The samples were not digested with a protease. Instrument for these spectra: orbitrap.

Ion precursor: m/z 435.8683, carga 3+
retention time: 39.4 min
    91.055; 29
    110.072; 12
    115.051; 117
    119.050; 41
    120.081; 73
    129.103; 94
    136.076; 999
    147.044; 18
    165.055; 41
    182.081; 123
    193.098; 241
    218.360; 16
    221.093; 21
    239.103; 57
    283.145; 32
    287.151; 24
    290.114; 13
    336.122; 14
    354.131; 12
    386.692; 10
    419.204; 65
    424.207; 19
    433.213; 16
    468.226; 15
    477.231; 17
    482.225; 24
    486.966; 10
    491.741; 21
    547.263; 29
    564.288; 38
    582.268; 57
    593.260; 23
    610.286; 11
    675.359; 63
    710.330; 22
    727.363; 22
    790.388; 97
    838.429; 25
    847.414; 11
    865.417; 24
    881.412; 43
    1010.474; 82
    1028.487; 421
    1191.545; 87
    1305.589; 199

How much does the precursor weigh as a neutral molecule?
1304.583 Da, where the mass equals 3 times (m/z − 1.00728).

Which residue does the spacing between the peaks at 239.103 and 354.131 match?
gap=115.028; residue=aspartate (D); residue mass=115.027

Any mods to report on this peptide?
No, none.

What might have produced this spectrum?
GGYFRDQKDGY (confidence 99%)

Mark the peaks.
- b2, 115.051
- imm F, 120.081
- imm Y, 136.076
- y1, 182.081
- y2-H2O, 221.093
- y2, 239.103
- y3-H2O, 336.122
- y3, 354.131
- internal-FRD, 419.204
- b8-NH3++, 468.226
- y4, 482.225
- internal-FRDQ, 547.263
- internal-YFRD, 582.268
- y5-NH3, 593.260
- y5, 610.286
- y7, 881.412
- y8-H2O, 1010.474
- y8, 1028.487
- y9, 1191.545
- prec, 1305.589

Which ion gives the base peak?
That's imm Y at m/z 136.076, in other words the immonium ion of tyrosine.

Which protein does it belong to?
Eukaryotic translation initiation factor 3 subunit C-like protein (EIF3CL, B5ME19), residues 883 to 893; it is shared, with other genes numbering 1.

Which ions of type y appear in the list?
y1, y2, y3, y4, y5, y7, y8 and y9.

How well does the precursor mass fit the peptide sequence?
The expected m/z is 435.8668, making the error +3.4 ppm.